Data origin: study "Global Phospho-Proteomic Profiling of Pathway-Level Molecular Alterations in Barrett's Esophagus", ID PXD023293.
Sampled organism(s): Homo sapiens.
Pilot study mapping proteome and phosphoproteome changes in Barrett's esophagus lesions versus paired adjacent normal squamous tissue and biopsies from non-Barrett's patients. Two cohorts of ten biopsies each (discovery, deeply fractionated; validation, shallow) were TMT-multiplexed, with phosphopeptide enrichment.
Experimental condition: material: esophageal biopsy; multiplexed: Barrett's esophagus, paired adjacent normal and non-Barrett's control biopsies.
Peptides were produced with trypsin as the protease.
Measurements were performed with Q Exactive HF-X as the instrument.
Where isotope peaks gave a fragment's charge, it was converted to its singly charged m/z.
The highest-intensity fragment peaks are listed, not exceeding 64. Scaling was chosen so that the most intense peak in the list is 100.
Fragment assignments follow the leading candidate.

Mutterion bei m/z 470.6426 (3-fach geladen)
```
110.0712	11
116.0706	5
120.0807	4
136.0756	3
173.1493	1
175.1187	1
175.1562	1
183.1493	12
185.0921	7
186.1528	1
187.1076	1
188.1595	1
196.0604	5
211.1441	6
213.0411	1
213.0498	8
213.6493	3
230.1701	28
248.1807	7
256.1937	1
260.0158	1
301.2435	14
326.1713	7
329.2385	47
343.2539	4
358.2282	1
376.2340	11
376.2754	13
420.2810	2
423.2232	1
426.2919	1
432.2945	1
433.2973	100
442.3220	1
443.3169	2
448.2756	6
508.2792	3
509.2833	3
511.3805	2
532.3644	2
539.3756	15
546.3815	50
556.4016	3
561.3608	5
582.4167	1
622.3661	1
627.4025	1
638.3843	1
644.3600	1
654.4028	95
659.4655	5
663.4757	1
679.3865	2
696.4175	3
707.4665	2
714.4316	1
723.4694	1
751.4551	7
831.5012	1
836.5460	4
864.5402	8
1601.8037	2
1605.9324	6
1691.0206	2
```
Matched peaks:
376.2754 y1 +K[TMT6plex]
433.2973 y2 +G
546.3815 y3 +I
659.4655 y4 +L
329.2385 b1 +[TMT6plex]-V
426.2919 b2 +P
539.3756 b3 +L
654.4028 b4 +D
751.4551 b5 +P
864.5402 b6 +L
301.2435 a1
511.3805 a3
836.5460 a6
183.1493 int(PL-CO)
211.1441 int(PL)
326.1713 int(PLD)
423.2232 int(PLDP)
230.1701 cleaved tag
Top candidate: [TMT6plex]-VPLDPLIGK[TMT6plex]
Probability correct: 0.99
Molecular formula: C61[13C]8H118N12[15N]2O16
Share of listed intensity explained: 75%
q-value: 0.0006
Taxon: Homo sapiens
Neutral mass: 1408.906 Da
Order not fixed by the main ion series: none